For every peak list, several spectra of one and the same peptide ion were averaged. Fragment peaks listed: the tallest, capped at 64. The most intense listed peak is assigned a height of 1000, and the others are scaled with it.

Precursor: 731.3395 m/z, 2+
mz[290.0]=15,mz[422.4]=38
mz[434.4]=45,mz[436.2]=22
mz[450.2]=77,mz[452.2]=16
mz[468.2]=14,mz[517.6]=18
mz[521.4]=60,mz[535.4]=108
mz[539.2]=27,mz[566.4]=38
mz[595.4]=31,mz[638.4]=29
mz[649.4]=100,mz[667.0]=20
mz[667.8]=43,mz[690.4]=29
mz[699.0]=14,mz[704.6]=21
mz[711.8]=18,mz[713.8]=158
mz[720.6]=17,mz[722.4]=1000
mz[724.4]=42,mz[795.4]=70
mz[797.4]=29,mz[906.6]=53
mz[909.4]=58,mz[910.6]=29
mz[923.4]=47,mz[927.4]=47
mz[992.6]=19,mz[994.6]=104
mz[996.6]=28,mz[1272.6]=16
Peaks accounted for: 434.4 -> y4; 535.4 -> y5; 795.4 -> y7; 923.4 -> y8; 994.6 -> y9; 566.4 -> y10(2+); 638.4 -> y12(2+); 468.2 -> b5; 539.2 -> b6; 927.4 -> b9; 450.2 -> b5-18; 521.4 -> b6-18; 649.4 -> b7-18; 797.4 -> b8-17; 909.4 -> b9-18; 722.4 -> prec-18(2+); 910.6 -> b9-18 iso1
Shortlist:
  EGSGHAQFITGSDR: 0.99
Modifications: none; Share of listed intensity explained: 75%; Residues whose order the peaks leave open: E1-G2, S3-G4, F8-I9, G11-R14

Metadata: The sample was sourced from Danio rerio. Fragmentation = CID. Fragment masses are of low resolution, good to about 0.5 m/z.